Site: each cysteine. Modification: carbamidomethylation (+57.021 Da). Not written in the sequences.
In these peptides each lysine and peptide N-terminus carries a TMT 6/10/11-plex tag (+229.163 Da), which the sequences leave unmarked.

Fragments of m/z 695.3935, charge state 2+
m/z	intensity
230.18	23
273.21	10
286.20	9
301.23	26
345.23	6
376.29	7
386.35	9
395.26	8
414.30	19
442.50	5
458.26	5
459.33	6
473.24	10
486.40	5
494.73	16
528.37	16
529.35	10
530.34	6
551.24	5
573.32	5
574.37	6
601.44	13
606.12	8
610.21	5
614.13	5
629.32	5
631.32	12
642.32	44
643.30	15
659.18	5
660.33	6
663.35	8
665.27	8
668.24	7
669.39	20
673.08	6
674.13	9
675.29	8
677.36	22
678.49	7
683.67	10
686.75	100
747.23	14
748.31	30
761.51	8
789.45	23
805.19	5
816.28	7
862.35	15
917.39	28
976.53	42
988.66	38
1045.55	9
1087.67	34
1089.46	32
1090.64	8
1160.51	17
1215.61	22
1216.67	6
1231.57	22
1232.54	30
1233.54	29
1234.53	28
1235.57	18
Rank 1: ALNNFQAVQR, probability 0.99
Modified residues: only the fixed ones | Elemental formula: C58[13C]4H101N18[15N]O17 | Calculated mass: 1388.7727 Da | Taxon: Homo sapiens | Neutral mass: 1388.772 Da | Cleavage: one end was not made by the enzyme | Residues whose order the peaks leave open: none
Peaks accounted for: [(686.75, "precursor-H2O^2"), (642.32, "b4"), (976.53, "y8"), (988.66, "b7"), (1087.67, "b8"), (1089.46, "y9"), (748.31, "y6"), (917.39, "b6"), (301.23, "b1"), (789.45, "b5"), (1215.61, "b9"), (414.30, "b2"), (528.37, "b3"), (643.30, "b4+i"), (862.35, "y7"), (601.44, "y5"), (273.21, "a1"), (473.24, "y4"), (386.35, "a2"), (286.20, "y2-NH3"), (1090.64, "y9+i"), (1216.67, "b9+i")]

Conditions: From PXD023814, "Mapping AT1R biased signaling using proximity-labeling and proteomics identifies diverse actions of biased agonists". The sample was sourced from Homo sapiens. Protease used: trypsin. Frag. method: CID. MS2 resolution: low (0.5 m/z tolerance).